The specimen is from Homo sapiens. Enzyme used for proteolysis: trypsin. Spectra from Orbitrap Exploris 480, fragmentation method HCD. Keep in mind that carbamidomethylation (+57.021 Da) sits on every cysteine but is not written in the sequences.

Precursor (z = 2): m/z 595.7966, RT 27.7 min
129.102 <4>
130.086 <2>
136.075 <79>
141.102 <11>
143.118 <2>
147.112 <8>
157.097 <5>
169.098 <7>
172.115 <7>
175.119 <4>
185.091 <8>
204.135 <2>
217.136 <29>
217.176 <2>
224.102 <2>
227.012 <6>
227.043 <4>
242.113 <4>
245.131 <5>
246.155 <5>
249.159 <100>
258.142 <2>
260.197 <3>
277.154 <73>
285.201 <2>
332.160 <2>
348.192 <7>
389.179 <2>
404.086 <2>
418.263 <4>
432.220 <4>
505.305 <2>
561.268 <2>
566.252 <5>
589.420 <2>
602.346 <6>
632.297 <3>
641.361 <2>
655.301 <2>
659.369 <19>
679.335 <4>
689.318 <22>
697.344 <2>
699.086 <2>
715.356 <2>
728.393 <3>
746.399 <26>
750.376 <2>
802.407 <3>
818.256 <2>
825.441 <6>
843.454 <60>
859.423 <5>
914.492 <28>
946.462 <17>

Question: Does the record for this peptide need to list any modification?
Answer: None.

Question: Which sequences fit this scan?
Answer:
* MLSGIGAEGEAR: 99%

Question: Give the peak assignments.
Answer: {"y1": 175.119, "a2": 217.136, "b2": 245.131, "y2": 246.155, "b3": 332.160, "b4": 389.179, "y4": 432.220, "y5": 561.268, "y6": 632.297, "y7": 689.318, "y8": 802.407, "y9": 859.423, "y10": 946.462}

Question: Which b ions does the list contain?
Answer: b2, b3 and b4.

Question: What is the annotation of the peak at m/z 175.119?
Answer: m/z 175.119 is labelled y1, which refers to the last residue (R), charge 1+.

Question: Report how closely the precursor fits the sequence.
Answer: Expected m/z 595.7953; deviation +2.1 ppm.

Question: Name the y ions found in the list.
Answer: y1, y2, y4, y5, y6, y7, y8, y9 and y10.